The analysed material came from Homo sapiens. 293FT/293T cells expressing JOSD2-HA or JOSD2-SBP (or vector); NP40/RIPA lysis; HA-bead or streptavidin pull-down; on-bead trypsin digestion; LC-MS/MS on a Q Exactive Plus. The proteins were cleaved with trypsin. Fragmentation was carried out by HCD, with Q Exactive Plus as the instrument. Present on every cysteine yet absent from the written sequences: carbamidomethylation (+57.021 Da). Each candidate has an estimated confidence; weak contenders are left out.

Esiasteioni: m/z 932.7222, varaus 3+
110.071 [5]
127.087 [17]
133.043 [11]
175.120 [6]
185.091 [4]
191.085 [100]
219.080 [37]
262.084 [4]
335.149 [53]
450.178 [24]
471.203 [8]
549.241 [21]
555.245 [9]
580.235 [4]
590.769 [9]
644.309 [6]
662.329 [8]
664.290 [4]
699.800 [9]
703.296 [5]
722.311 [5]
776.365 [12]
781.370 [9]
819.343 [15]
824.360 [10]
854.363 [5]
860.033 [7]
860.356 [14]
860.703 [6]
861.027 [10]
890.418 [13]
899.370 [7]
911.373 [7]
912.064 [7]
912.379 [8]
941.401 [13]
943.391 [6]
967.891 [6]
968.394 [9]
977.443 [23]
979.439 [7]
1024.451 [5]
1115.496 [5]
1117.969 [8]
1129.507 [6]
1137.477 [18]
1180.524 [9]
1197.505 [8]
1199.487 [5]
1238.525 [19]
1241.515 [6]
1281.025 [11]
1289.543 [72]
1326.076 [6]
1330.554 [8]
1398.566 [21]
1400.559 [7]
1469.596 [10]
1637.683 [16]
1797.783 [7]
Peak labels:
191.085 → a_2+
1289.543 → y_22++
335.149 → y_2+
219.080 → b_2+
450.178 → y_3+
977.443 → y_8+
1398.566 → y_11+
549.241 → y_4+
1238.525 → y_10+
1137.477 → y_9+
1637.683 → y_14+
819.343 → y_14++
890.418 → y_7+
776.365 → y_6+
1281.025 → y_22-NH3++
133.043 → imm C(cam)
1469.596 → y_12+
699.800 → b_13++
968.394 → y_16++ 13C
1197.505 → y_20++
662.329 → y_5+
860.033 → y_22+++
899.370 → y_15++
644.309 → y_5-H2O+
967.891 → y_16++
175.120 → y_1+
110.071 → imm H
580.235 → b_10++
664.290 → b_12++
262.084 → int(CT)
185.091 → int(PS)
First choice: M[Oxidation]APSCSVLHCPAACTCSNNIVDCR
Match probability: 0.99
Not ruled out: none close
Precursor error: +2.6 ppm | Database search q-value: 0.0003 | Protein match: Slit homolog 2 protein (SLIT2, O94813) | Organism: Homo sapiens | Specificity: one end was not made by the enzyme